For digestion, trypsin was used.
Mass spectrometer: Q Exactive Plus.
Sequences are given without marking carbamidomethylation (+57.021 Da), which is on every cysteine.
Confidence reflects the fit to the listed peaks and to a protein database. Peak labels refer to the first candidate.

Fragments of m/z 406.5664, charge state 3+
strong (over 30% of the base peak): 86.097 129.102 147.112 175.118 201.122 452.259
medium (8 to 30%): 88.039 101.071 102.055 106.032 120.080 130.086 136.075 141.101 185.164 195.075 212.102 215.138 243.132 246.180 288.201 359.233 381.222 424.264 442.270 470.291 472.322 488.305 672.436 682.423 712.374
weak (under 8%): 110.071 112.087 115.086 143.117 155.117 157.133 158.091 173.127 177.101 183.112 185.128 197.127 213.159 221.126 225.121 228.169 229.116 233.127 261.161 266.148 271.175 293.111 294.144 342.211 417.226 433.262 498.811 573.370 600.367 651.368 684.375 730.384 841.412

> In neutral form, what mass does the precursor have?
1216.677 Da. Working: subtract the proton mass 1.00728 from the m/z, then multiply by 3.

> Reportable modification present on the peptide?
None to report.

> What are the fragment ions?
147.112: y1, 246.180: y2, 488.305: y4, 651.368: y5, 243.132: b2, 730.384: b6, 129.102: y1-H2O, 130.086: y1-NH3, 228.169: y2-H2O, 470.291: y4-H2O, 225.121: b2-H2O, 381.222: b3-H2O, 452.259: b4-H2O, 712.374: b6-H2O, 841.412: b7-H2O, 102.055: a1, 215.138: a2, 185.164: internal LV-CO, 213.159: internal LV, 293.111: internal YE, 86.097: immonium L/I, 112.087: immonium R-NH3, 136.075: immonium Y

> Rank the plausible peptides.
1. ELRAPYELVK, 99%

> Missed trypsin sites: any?
The chain stayed uncut after R3, which makes 1.